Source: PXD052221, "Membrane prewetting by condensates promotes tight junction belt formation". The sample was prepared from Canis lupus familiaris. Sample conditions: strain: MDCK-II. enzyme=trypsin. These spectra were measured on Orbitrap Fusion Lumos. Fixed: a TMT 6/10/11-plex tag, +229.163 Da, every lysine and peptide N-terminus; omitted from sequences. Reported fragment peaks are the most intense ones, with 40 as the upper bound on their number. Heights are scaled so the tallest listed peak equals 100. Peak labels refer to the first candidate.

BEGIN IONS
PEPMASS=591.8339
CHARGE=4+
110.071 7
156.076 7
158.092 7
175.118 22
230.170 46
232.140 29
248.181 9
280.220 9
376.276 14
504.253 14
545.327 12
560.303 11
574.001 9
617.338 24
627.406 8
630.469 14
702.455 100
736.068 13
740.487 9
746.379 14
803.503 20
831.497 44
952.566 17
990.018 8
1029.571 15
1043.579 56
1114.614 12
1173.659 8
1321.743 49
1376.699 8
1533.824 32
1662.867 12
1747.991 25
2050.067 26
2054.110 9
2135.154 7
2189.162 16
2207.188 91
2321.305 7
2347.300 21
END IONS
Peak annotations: 158.092 [y1-NH3], 175.118 [y1], 230.170 [tag ion], 504.253 [y5], 617.338 [y6], 702.455 [b2], 746.379 [y7], 803.503 [a3], 831.497 [b3], 1029.571 [b13-H2O(2+)], 1043.579 [b5], 1114.614 [b6], 1321.743 [y10], 1533.824 [y12], 1662.867 [y13], 1747.991 [b9]
Top hit: KDEPDAFKELGTGNR
Posterior probability: 0.99
PTMs: only the fixed ones | Calculated mass: 2363.3054 Da | Error: +0.5 ppm | Cleavages seen: 8 of 14 | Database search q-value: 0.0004 | Source protein: Prolyl 4-hydroxylase subunit alpha-1 (P4HA1, A0A8C0PSC4) | Protein positions: 435-449 | Neutral mass: 2363.306 Da | Order not fixed by the main ion series: K1-D2, P4-D5, F7-K8, G11-N14